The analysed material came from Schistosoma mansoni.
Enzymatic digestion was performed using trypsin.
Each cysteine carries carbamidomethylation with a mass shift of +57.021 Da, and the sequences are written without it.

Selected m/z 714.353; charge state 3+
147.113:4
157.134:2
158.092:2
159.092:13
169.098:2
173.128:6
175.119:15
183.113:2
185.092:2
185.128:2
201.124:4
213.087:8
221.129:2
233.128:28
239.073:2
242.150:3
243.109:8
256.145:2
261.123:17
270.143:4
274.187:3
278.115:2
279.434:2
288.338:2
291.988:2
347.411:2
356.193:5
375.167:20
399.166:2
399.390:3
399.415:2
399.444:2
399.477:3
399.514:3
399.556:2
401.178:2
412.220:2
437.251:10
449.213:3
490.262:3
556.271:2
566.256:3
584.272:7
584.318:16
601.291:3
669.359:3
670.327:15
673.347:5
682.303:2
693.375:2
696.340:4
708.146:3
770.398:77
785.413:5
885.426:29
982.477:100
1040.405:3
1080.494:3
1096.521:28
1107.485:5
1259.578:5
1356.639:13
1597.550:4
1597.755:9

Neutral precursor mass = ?
2140.037 Da, which is the difference m/z − 1.00728 multiplied by 3.

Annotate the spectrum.
175.12 = y1, 274.19 = y2, 437.25 = y3, 584.32 = y4, 770.40 = y5, 885.43 = y6, 982.48 = y7, 1096.52 = y8, 1259.58 = y9, 1356.64 = y10, 201.12 = b2, 601.29 = b6, 785.41 = b8, 158.09 = y1-NH3, 183.11 = b2-H2O, 270.14 = b3-H2O, 584.27 = b6-NH3, 173.13 = a2, 157.13 = internal LA-CO, 169.10 = internal AP, 185.09 = internal PD-CO, 185.13 = internal LA, 213.09 = internal PD, 233.13 = internal PY-CO, 242.15 = internal QL, 243.11 = internal NQ, 261.12 = internal PY, 278.12 = internal YN, 356.19 = internal NQL, 375.17 = internal PYN, 399.17 = internal PDW, 401.18 = internal SANQ, 159.09 = immonium W

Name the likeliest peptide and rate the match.
LSSANQLAPYNPDWFYVR
P(correct): 99%

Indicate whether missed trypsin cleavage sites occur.
None.

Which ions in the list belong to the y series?
y1, y2, y3, y4, y5, y6, y7, y8, y9 and y10.

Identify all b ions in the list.
b2, b6 and b8.